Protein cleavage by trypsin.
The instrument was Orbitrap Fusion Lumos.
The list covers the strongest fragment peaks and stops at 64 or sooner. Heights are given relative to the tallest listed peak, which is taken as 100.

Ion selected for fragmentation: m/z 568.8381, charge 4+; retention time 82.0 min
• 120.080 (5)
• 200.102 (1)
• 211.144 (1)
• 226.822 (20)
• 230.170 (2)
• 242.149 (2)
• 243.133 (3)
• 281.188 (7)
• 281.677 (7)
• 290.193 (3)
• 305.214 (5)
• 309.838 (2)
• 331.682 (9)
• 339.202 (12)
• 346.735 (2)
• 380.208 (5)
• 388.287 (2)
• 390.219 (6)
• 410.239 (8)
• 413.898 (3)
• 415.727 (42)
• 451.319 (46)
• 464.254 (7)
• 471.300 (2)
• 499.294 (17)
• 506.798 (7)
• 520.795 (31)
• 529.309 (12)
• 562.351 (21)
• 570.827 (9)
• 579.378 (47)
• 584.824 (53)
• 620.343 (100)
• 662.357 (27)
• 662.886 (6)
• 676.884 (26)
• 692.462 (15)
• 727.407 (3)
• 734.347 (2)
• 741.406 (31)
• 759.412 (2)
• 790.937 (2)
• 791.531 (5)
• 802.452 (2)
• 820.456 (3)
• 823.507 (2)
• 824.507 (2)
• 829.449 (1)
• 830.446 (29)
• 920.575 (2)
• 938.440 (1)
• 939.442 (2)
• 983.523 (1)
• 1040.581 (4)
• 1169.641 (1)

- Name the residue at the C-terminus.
  Lysine (K)

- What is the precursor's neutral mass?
  Taking the proton mass 1.00728 off the m/z and then multiplying by 4 gives 2271.323 Da.

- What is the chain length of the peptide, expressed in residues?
  15 amino acid residues.

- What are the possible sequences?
  (+304.21)-GHYPAPLQALEVIQK(+304.21)
How sure: firm

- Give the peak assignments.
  {"int. QA": 200.102, "int. PL": 211.144, "int. LQ": 242.149, "int. LE": 243.133, "y2-NH3(2+)": 281.677, "y2(2+)": 290.193, "tag ion": 305.214, "b3(2+)": 331.682, "int. PLQ": 339.202, "y3(2+)": 346.735, "b4(2+)": 380.208, "int. APLQ": 410.239, "b5(2+)": 415.727, "y1": 451.319, "b6(2+)": 464.254, "a2": 471.300, "b2": 499.294, "b7(2+)": 520.795, "y2-NH3": 562.351, "y2": 579.378, "b8(2+)": 584.824, "b9(2+)": 620.343, "b3": 662.357, "b10(2+)": 676.884, "y3": 692.462, "b11(2+)": 741.406, "b4": 759.412, "b12(2+)": 790.937, "y4": 791.531, "a5": 802.452, "b5": 830.446, "y5": 920.575, "b7": 1040.581}

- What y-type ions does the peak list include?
  y1, y2, y3, y4 and y5.

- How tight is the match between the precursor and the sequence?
  The mass error is -0.1 ppm, as the calculated m/z is 568.8382.

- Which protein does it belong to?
  enoyl-CoA hydratase (Bd1836, Q6MM12), residues 248 to 262.

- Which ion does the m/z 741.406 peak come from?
  m/z 741.406 represents b11(2+), namely the first 11 residues (GHYPAPLQALE), charge 2+.